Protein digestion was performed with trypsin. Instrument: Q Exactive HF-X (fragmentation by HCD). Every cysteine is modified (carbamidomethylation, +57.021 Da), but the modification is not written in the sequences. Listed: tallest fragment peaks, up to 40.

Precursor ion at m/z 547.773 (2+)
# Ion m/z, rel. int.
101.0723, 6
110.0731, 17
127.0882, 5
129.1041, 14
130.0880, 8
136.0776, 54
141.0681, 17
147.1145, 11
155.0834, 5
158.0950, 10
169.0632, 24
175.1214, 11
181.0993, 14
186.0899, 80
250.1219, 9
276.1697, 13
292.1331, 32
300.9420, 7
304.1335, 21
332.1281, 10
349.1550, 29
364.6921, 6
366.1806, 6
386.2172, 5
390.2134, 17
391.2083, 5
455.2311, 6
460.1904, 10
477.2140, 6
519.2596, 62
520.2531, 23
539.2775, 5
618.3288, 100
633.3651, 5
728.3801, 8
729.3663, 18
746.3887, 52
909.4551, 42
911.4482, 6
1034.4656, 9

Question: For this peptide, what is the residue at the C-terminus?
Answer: Arginine, i.e. R.

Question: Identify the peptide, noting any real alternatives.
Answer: ANYQVENTR, near certain

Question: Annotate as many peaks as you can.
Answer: {"Imm-Q": 101.0723, "Imm-Y": 136.0776, "a2": 158.0950, "b2-17": 169.0632, "y1": 175.1214, "b2": 186.0899, "y2": 276.1697, "int(YQ)": 292.1331, "b3-17": 332.1281, "b3": 349.1550, "y6-18(2+)": 364.6921, "y3": 390.2134, "y7(2+)": 455.2311, "b4-17": 460.1904, "b4": 477.2140, "y4": 519.2596, "y5": 618.3288, "y6-18": 728.3801, "y6-17": 729.3663, "y6": 746.3887, "y7": 909.4551}